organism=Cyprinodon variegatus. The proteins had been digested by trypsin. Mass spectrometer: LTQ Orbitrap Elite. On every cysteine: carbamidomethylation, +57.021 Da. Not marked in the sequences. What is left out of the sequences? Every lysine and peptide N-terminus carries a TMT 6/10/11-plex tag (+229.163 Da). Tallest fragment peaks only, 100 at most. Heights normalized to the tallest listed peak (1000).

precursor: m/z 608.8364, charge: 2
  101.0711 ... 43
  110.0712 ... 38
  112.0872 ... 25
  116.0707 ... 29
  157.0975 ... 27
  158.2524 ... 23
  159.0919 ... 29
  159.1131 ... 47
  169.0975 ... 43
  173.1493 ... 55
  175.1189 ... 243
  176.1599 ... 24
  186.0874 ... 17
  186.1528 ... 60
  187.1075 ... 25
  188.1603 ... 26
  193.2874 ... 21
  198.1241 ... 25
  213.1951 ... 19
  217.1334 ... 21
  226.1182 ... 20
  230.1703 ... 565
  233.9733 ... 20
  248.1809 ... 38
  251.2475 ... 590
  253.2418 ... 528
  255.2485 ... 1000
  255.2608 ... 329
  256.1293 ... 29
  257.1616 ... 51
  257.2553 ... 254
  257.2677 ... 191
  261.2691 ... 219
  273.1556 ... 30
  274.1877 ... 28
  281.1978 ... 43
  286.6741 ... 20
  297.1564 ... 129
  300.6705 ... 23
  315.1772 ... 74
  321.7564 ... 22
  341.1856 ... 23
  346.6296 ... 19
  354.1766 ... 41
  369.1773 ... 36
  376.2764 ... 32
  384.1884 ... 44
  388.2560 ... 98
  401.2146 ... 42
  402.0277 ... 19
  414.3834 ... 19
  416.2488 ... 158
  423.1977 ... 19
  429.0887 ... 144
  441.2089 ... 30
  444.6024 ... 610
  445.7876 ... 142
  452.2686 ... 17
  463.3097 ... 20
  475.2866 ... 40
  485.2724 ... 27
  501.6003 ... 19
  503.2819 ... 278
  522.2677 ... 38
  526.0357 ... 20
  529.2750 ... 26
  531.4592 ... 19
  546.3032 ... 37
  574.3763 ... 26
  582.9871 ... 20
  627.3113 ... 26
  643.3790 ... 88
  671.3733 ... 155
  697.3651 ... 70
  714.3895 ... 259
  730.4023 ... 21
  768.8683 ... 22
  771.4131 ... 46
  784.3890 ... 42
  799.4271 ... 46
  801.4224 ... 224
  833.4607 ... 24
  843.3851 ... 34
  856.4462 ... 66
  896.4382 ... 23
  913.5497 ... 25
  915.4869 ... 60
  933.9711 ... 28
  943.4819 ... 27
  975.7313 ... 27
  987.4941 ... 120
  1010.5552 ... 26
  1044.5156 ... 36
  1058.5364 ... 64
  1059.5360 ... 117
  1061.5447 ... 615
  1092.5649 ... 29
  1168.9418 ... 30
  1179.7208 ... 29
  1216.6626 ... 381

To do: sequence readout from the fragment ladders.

Neutral mass 1215.658 Da (precursor m/z 608.8364, 2+).

y series from the C-terminal end, starting value H2O + H+ (19.018):
y1 175.1189: +156.1011 = R
y2 274.1877: +99.0688 = V
y ion 546.3032: +272.1155 = an unread stretch
y ion 714.3895: +168.0863 = a gap that could be A + P
y ion 801.4224: +87.0329 = S
From the final y ion to the whole peptide (MH+): 415.24 = W with the terminal +229.16

Reading from the N-terminal end, the b series starts at a proton (1.007):
b1 416.2488: +415.2415 = W with the terminal +229.16
b2 503.2819: +87.0331 = S
b4 671.3733: +168.0914 = a gap that could be A + P
b5 799.4271: +128.0538 = Q
b6 856.4462: +57.0191 = G
b7 943.4819: +87.0357 = S
Mass difference, last b ion to MH+ minus H2O: 255.17 = a gap that could be R + V

These steps get as far as WS{168.0914}QGSVR, leaving the gaps open.

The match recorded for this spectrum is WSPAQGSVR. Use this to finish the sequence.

- PA: calculated 168.090, observed 168.0914
The peptide's calculated mass is 1215.656 Da.

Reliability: confident, 99%
Ions assigned: 101.0711 [Q immonium]; 112.0872 [R-NH3 immonium]; 159.0919 [W immonium]; 175.1189 [y1]; 230.1703 [tag ion]; 257.1616 [y2-NH3]; 274.1877 [y2]; 388.2560 [a1]; 401.2146 [y8^2]; 416.2488 [b1]; 475.2866 [a2]; 485.2724 [b2-H2O]; 503.2819 [b2]; 529.2750 [y5-NH3]; 546.3032 [y5]; 643.3790 [a4]; 671.3733 [b4]; 697.3651 [y7-NH3]; 714.3895 [y7]; 784.3890 [y8-NH3]; 799.4271 [b5]; 801.4224 [y8]; 856.4462 [b6]; 915.4869 [a7]; 943.4819 [b7]; 1216.6626 [precursor]